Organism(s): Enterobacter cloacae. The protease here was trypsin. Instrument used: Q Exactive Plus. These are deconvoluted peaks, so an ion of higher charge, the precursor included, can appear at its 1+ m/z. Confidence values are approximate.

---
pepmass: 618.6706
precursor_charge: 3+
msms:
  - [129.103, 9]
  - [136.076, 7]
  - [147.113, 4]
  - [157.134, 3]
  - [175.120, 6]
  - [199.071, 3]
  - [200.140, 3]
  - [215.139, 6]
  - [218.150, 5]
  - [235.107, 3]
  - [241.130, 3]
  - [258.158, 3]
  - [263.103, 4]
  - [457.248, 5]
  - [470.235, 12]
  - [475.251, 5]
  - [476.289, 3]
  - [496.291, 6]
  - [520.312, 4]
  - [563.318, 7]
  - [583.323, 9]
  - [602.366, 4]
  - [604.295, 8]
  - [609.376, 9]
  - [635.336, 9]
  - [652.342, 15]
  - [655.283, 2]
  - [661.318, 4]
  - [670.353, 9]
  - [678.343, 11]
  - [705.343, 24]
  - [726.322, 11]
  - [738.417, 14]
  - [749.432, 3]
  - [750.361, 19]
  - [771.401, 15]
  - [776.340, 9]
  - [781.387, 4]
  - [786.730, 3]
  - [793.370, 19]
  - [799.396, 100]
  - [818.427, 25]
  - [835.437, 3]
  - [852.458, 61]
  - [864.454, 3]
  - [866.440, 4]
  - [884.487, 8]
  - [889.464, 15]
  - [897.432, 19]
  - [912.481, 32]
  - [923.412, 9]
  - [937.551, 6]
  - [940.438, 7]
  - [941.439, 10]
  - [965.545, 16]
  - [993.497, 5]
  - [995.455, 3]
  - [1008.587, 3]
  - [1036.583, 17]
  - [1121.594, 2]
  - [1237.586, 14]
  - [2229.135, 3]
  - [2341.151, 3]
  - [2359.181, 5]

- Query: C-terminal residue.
  Lysine, written K.

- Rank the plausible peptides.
  1) RPELLENLALTEEQAK	99%

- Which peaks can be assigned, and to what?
  * 852.458 = b7
* 818.427 = y7
* 705.343 = y6
* 1036.583 = b9
* 965.545 = b8
* 889.464 = y8
* 738.417 = b6
* 609.376 = b5
* 129.103 = y1-H2O
* 604.295 = y5
* 937.551 = a8
* 496.291 = b4
* 475.251 = y4
* 457.248 = y4-H2O
* 218.150 = y2
* 147.113 = y1
* 1008.587 = a9
* 835.437 = b7-NH3
* 200.140 = y2-H2O